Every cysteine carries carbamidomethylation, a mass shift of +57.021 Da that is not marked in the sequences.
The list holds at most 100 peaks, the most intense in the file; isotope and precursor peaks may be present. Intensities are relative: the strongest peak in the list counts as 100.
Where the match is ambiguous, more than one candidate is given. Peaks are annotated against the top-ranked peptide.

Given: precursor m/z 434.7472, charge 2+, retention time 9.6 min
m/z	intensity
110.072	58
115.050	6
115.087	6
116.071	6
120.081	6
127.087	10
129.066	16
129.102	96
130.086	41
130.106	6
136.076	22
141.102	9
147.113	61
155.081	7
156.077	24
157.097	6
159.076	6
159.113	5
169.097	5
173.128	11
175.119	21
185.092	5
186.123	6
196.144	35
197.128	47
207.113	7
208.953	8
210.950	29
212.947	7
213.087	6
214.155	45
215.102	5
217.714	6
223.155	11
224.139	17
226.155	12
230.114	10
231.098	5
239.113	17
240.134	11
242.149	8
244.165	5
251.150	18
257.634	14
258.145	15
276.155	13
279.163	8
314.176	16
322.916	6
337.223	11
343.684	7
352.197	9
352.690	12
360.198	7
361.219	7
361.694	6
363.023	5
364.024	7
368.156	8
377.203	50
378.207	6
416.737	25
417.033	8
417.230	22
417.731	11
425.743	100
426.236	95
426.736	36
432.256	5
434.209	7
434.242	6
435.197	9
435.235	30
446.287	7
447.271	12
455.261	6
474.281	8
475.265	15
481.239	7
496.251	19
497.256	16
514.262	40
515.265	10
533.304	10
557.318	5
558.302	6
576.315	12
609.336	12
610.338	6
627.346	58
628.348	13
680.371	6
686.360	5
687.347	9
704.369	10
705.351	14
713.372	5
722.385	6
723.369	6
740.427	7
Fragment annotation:
mz,ion
147.113,y1 +K
276.155,y2 +E
377.203,y3 +T
514.262,y4 +H
257.634,y4^2
627.346,y5 +L
314.176,y5^2
740.427,y6 +I
242.149,b2 +QI
722.385,b6
361.694,b6^2
129.102,y1-H2O
130.086,y1-NH3
258.145,y2-H2O
496.251,y4-H2O
609.336,y5-H2O
224.139,b2-H2O
337.223,b3-H2O
474.281,b4-H2O
475.265,b4-NH3
576.315,b5-NH3
704.369,b6-H2O
705.351,b6-NH3
352.690,b6-H2O^2
214.155,a2
425.743,precursor-H2O^2
426.236,precursor-NH3^2
213.087,internal TE-H2O
223.155,internal LH-CO
231.098,internal TE
239.113,internal HT
251.150,internal LH
352.197,internal LHT
368.156,internal HTE
481.239,internal LHTE
110.072,imm H
130.106,y1-H2O M+1
378.207,y3 M+1
426.736,precursor-NH3^2 M+1
515.265,y4 M+1
610.338,y5-H2O M+1
628.348,y5 M+1
Putative peptide: QILHTEK (confidence 0.99)
Molecular formula: C38H65N11O12; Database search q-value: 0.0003; Residues the ladder does not order: none

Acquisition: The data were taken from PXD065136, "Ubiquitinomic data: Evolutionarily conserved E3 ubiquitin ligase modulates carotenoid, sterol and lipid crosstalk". The sample was prepared from Phaffia rhodozyma. Recorded for this sample: strain: CBS 6938; material: cells; time: 12 h culture; extract: K-ε-GG ubiquitin remnant peptide enrichment. enzyme=trypsin. Run on Q Exactive HF-X, fragmented with HCD.